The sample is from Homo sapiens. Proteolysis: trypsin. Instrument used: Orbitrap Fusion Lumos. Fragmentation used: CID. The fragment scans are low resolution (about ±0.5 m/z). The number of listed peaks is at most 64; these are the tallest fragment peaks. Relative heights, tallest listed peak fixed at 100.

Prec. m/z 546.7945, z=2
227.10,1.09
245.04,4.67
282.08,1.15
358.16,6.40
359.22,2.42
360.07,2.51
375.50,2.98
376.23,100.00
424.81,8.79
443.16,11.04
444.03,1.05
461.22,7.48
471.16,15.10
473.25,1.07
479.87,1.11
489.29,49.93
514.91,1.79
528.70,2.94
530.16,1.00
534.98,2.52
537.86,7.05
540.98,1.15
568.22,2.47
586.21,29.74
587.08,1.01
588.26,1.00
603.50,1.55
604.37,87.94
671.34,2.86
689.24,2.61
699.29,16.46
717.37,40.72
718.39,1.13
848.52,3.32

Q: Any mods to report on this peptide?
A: Yes. Modification entry: a TMT 6/10/11-plex tag on K7.

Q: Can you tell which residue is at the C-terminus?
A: Lysine, written K.

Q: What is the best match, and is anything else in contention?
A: EDMIDIK[TMT6plex]
Confidence in the match: confident

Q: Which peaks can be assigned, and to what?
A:
245.04,b2
376.23,y1 or b3
424.81,y5++
461.22,a4
471.16,b4-H2O
489.29,y2 or b4
537.86,precursor-H2O++
586.21,b5-H2O
587.08,b5-H2O isotope
604.37,y3
689.24,a6
699.29,b6-H2O
717.37,y4
718.39,y4 isotope
848.52,y5